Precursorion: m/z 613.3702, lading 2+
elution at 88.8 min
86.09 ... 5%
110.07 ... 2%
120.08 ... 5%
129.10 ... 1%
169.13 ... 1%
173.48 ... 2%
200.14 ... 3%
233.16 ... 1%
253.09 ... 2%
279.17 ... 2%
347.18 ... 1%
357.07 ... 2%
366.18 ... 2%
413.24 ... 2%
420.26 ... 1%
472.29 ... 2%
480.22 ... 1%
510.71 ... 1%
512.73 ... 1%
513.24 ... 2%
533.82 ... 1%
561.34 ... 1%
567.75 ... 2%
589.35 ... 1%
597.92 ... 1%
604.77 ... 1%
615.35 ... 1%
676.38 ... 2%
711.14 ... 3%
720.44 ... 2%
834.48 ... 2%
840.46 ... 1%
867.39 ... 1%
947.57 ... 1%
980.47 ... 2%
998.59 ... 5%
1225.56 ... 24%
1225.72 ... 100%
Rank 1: NIHDIKLLFL, probability 90%
PTMs: none
Molecular formula: C59H96N14O14
Calculated monoisotopic mass: 1224.7230 Da
Share of listed intensity explained: 66%
Backbone bonds with an ion: 4 of 9
From protein: E3 ubiquitin-protein ligase UBR4 (UBR4, Q5T4S7)
Precursor neutral mass: 1224.726 Da
Residues whose order the peaks leave open: N1-I2, H3-D4, I5-L7, F9-L10
Interpreted peaks:
| m/z | ion |
|---|---|
| 86.09 | imm(L/I) |
| 110.07 | imm(H) |
| 120.08 | imm(F) |
| 200.14 | a2 |
| 279.17 | y2 |
| 347.18 | b3-18 |
| 480.22 | b4 |
| 834.48 | b7 |
| 947.57 | b8 |
| 998.59 | y8 |
| 1225.72 | precursor |

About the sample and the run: The specimen is from Homo sapiens. The sample: run type: fraction series; strain: SK-N-MC expressing HLA-A*02:01; material: cells; health: Ewing sarcoma; treatment: untreated; extract: HLA class I peptides (bb7.2 immunoprecipitation); fraction: 4. There was no protease digestion in this experiment. Mass spectrometer used: Orbitrap Fusion.